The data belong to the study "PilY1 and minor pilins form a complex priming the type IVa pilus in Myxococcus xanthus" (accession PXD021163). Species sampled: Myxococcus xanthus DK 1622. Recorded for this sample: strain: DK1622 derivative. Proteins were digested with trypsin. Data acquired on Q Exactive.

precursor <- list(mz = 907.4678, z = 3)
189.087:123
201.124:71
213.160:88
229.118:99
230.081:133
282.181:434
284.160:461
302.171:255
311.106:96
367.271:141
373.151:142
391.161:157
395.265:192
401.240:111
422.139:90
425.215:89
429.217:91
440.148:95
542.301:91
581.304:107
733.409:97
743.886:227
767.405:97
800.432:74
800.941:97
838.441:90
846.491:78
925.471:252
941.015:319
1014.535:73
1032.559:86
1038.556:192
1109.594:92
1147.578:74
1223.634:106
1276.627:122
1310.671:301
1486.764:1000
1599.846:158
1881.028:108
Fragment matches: 733.41 = y6; 846.49 = y7 +I; 1032.56 = y9 +AD; 1147.58 = y10 +D; 1276.63 = y11 +E; 1486.76 = y13 +PI; 743.89 = y13 2+; 1599.85 = y14 +L; 800.43 = y14 2+; 1881.03 = y17 +PAL; 941.02 = y17 2+; 1014.54 = y18 2+ +M(+15.99); 189.09 = b2 +TS; 302.17 = b3 +I; 401.24 = b4 +V; 284.16 = b3-H2O; 201.12 = internal SI; 213.16 = internal IV; 229.12 = internal VE; 282.18 = internal PAL; 311.11 = internal YM(+15.99); 395.27 = internal PALL; 422.14 = internal EYM(+15.99)-H2O; 429.22 = internal M(+15.99)PAL; 440.15 = internal EYM(+15.99)
Ranked matches: {"TSIVEYM(+15.99)PALLPIEDADISKELEK": 0.99}
Molecular formula: C121H198N26O42S; Theoretical neutral mass: 2719.3878 Da; Intensity explained: 69%; Bond coverage: 12 of 23; Protein: Dihydrolipoyl dehydrogenase (lpdA, Q1D4M9); Location: 200-223; Order not shown by the fragments: T1-S2, E5-Y6, P8-L10, P12-I13, A16-D17, S19-K24